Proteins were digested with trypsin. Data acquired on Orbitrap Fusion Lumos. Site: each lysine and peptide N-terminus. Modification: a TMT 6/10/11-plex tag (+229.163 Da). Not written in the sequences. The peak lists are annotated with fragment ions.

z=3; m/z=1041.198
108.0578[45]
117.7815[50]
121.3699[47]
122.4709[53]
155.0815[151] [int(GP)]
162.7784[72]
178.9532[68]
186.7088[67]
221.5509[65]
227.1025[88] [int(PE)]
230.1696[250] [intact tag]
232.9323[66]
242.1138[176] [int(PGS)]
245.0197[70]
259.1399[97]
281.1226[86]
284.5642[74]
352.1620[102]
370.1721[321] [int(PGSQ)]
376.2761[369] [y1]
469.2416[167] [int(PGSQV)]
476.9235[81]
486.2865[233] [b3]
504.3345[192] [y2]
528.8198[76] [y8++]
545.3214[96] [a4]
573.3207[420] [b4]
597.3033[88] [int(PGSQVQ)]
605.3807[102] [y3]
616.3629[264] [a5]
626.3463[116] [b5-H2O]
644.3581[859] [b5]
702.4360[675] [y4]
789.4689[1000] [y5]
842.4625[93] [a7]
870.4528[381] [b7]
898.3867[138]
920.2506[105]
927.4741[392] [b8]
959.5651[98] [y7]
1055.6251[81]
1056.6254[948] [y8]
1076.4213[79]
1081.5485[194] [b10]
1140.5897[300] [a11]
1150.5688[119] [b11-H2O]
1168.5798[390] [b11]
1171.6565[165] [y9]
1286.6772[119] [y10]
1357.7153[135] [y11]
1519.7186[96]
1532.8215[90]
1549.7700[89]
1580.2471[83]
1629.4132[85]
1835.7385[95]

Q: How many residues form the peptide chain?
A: Residues: 28.

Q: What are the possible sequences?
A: GAQSAPEGPGSPGSQVQADDPGISPTQK (0.99)

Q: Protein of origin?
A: Tankyrase 1 binding protein 1 (TNKS1BP1, A0A8P0NAH8), residues 545 to 572.

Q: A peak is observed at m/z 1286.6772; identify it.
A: The ion y10 gives the peak at m/z 1286.6772; it corresponds to the last 10 residues (DDPGISPTQK), charge 1+.

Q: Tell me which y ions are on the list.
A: y1, y2, y3, y4, y5, y7, y8, y9, y10 and y11.